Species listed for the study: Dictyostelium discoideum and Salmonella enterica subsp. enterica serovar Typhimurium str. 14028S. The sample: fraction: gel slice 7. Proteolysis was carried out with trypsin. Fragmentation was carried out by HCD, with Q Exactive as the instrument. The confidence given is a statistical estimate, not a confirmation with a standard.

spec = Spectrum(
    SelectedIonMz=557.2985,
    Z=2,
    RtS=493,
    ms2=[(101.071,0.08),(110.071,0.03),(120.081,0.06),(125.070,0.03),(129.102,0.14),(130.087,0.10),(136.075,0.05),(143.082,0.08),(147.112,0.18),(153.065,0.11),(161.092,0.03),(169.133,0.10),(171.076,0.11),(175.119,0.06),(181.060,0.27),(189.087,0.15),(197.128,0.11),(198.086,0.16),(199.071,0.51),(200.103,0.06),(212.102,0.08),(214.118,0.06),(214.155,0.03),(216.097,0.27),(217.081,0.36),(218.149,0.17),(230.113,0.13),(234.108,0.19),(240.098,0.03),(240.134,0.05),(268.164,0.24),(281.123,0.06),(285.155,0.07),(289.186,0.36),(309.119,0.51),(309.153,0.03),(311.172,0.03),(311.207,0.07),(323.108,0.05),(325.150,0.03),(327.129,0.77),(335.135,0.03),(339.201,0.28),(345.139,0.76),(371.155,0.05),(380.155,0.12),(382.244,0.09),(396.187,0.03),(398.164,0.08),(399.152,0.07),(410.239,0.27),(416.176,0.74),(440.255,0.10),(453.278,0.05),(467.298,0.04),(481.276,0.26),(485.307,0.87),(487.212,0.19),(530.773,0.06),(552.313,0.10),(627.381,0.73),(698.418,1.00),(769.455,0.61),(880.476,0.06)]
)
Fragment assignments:
  101.071 immonium Q
  129.102 y1-H2O
  130.087 y1-NH3
  143.082 internal AA
  147.112 y1
  169.133 internal PV-CO
  189.087 a2
  197.128 internal PV
  199.071 b2-H2O
  200.103 internal QA
  212.102 internal TQ-H2O
  214.118 internal AAA
  217.081 b2
  218.149 y2
  230.113 internal TQ
  240.134 internal AAP
  268.164 internal APV
  285.155 internal AAAA
  289.186 y3
  311.172 internal AAAP
  327.129 b3-H2O
  339.201 internal AAPV
  345.139 b3
  398.164 b4-H2O
  399.152 b4-NH3
  416.176 b4
  485.307 y5
  487.212 b5
  627.381 y7
  698.418 y8
  769.455 y9
Proposed peptides:
1) [Formyl]-STQAAAAPVAAK [85%]
Modified residues: formylation on the N-terminus
Formula: C47H80N14O17
Mass error: -0.1 ppm
Cleavages seen: 8 of 11
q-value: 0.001
Taxon: Dictyostelium discoideum
Precursor neutral mass: 1112.582 Da